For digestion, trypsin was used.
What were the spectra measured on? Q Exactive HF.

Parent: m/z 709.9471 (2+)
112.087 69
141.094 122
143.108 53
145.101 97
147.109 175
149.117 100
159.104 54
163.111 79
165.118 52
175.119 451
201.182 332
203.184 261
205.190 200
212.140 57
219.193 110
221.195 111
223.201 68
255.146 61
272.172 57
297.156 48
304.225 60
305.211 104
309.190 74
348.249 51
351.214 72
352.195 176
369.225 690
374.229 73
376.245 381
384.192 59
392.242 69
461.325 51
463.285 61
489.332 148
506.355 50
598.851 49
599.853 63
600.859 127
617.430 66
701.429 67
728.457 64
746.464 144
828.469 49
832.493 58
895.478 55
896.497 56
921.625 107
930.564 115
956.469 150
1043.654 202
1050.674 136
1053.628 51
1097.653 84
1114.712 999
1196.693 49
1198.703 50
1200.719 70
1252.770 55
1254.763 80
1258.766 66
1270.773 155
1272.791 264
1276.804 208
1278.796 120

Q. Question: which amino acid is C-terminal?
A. R, that is, arginine.

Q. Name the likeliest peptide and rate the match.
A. [iTRAQ8plex]-ALK[iTRAQ8plex]EPPR
Probability: 99%
Next best: none in contention

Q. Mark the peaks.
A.
| m/z | ion |
|---|---|
| 175.119 | y1 |
| 272.172 | y2 |
| 369.225 | y3 |
| 930.564 | y5 |
| 1043.654 | y6 |
| 376.245 | b1 |
| 489.332 | b2 |
| 921.625 | b3 |
| 1050.674 | b4 |
| 255.146 | y2-NH3 |
| 351.214 | y3-H2O |
| 352.195 | y3-NH3 |
| 348.249 | a1 |
| 701.429 | precursor-NH3²⁺ |
| 112.087 | imm. R-NH3 |
| 305.211 | whole tag |

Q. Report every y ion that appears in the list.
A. y1, y2, y3, y5 and y6.

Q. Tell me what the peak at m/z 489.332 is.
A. The ion at m/z 489.332 is b2, corresponding to the first 2 residues (AL), charge 1+.

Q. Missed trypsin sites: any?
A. The peptide has 1, after K3.

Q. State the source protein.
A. Large ribosomal subunit protein uL11 (RPL12, A0A452FR38), residues 110 to 116; the same sequence is also encoded elsewhere (other genes: 5).